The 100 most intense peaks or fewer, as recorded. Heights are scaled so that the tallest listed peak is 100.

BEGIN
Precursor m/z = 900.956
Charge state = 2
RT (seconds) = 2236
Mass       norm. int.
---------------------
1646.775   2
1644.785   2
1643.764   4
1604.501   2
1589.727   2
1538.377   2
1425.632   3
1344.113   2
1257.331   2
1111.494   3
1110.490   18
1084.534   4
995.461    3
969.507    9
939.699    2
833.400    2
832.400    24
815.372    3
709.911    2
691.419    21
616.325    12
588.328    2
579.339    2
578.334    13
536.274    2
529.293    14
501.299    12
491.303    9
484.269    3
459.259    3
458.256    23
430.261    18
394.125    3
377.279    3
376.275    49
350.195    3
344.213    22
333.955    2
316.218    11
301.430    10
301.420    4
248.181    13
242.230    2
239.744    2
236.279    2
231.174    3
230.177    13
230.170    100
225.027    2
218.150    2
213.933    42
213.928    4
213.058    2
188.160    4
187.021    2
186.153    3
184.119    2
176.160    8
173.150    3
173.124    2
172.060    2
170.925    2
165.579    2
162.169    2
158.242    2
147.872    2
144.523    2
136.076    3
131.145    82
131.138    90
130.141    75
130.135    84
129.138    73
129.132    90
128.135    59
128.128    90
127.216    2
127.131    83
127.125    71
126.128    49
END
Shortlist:
#1 (+229.16)-NNASTDYDLSDK(+229.16) - 0.99
PTMs: a TMT 6/10/11-plex tag on the N-terminus and a TMT 6/10/11-plex tag on K12; Formula: C70[13C]8H123N17[15N]2O29; Calculated monoisotopic mass: 1799.8943 Da; Intensity explained: 88%; Cleavages seen: 11 of 11; Precursor neutral mass: 1799.897 Da
Identified fragments:
* 126.128 = tag reporter
* 127.125 = tag reporter
* 127.131 = tag reporter
* 128.128 = tag reporter
* 128.135 = tag reporter
* 129.132 = tag reporter
* 129.138 = tag reporter
* 130.135 = tag reporter
* 130.141 = tag reporter
* 131.138 = tag reporter
* 131.145 = tag reporter
* 136.076 = Y immonium
* 230.170 = intact tag
* 231.174 = intact tag M+1
* 316.218 = a1+
* 344.213 = b1+
* 376.275 = y1+
* 377.279 = y1+ M+1
* 394.125 = internal-DYD
* 430.261 = a2+
* 458.256 = b2+
* 459.259 = b2+ M+1
* 491.303 = y2+
* 501.299 = a3+
* 529.293 = b3+
* 578.334 = y3+
* 579.339 = y3+ M+1
* 588.328 = a4+
* 616.325 = b4+
* 691.419 = y4+
* 815.372 = b6-NH3+
* 832.400 = b6+
* 833.400 = b6+ M+1
* 969.507 = y6+
* 995.461 = b7+
* 1084.534 = y7+
* 1110.490 = b8+
* 1111.494 = b8+ M+1
* 1425.632 = b11+

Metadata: This sample is of Mus musculus origin. Recorded for this sample: run type: fraction series; material: hippocampus; time: 12 months of age; extract: RIPA-insoluble fraction (8 M urea, 2% SDS); tmt mix: wild type and N40K transgenic; fraction: 25. Protease: trypsin. Fragmentation was carried out by HCD, with Q Exactive HF as the instrument.